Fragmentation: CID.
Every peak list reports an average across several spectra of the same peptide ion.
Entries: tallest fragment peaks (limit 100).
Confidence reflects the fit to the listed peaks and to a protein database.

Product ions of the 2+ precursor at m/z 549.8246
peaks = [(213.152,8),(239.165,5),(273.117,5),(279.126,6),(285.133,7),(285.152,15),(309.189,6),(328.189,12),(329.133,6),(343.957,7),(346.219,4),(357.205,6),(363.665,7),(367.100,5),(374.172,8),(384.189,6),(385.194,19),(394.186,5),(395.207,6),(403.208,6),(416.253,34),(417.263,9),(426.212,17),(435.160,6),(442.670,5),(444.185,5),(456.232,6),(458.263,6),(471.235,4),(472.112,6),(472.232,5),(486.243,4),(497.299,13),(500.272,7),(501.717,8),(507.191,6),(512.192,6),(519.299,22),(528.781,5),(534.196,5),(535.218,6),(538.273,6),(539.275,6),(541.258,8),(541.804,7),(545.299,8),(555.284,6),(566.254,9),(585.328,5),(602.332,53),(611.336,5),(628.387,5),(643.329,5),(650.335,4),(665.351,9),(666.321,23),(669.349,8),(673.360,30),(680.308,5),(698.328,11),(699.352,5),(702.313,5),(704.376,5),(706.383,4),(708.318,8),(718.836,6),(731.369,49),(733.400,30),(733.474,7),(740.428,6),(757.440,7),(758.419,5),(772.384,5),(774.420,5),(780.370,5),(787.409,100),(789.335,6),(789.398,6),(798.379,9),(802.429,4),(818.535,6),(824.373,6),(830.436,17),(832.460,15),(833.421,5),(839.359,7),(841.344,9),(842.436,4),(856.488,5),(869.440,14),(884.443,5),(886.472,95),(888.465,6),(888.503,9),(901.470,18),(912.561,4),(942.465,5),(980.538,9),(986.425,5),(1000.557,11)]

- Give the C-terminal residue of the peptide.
  R, that is, arginine.

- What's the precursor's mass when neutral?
  By the relation M = (m/z − 1.00728) × 2, M is 1097.635 Da.

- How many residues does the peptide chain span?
  Residues: 10.

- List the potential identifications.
  - VLVNAWAIGR	very high, 99%

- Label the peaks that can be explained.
  416.253: y4; 602.332: y5; 673.360: y6; 787.409: y7; 886.472: y8; 500.272: y9^2; 213.152: b2; 497.299: b5; 328.189: y3-NH3; 869.440: y8-NH3; 665.351: b6-H2O; 285.152: internal VNA; 417.263: y4 13C

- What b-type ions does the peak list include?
  b2 and b5.

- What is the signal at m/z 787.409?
  Ion: y7. m/z: 787.409. Corresponds to the last 7 residues (NAWAIGR), charge 1+.